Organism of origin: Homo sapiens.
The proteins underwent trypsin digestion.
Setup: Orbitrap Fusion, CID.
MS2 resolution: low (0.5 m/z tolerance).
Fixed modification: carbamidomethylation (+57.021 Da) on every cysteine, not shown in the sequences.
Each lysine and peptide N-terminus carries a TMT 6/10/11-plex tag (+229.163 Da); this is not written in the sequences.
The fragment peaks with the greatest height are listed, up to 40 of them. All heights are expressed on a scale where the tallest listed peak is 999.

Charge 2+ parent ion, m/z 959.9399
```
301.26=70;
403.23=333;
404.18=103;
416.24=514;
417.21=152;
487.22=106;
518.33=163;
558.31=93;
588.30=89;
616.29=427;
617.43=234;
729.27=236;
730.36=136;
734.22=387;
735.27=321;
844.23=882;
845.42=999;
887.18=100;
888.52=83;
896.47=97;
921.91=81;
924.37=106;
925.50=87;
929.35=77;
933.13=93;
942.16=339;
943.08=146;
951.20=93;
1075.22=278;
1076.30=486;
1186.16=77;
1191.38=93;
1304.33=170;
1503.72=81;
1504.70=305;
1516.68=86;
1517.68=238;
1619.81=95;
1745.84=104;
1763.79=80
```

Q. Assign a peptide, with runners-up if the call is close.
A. ADAELDDPESEDVER [99%]

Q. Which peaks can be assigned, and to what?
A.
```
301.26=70 b1;
403.23=333 y3;
404.18=103 y3 M+1;
416.24=514 b2;
417.21=152 b2 M+1;
487.22=106 b3;
518.33=163 y4;
558.31=93 ?;
588.30=89 a4;
616.29=427 b4;
617.43=234 ?;
729.27=236 b5;
730.36=136 b5 M+1;
734.22=387 y6;
735.27=321 ?;
844.23=882 b6;
845.42=999 ?;
887.18=100 ?;
888.52=83 ?;
896.47=97 ?;
921.91=81 ?;
924.37=106 ?;
925.50=87 ?;
929.35=77 ?;
933.13=93 ?;
942.16=339 ?;
943.08=146 ?;
951.20=93 p-H2O++;
1075.22=278 y9;
1076.30=486 ?;
1186.16=77 ?;
1191.38=93 ?;
1304.33=170 ?;
1503.72=81 y13;
1504.70=305 ?;
1516.68=86 b12;
1517.68=238 ?;
1619.81=95 ?;
1745.84=104 ?;
1763.79=80 ?
```

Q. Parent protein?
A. Voltage-dependent calcium channel subunit alpha-2/delta-2 (CACNA2D2, Q9NY47), residues 166 to 180.

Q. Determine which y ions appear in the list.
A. y3, y4, y6, y9 and y13.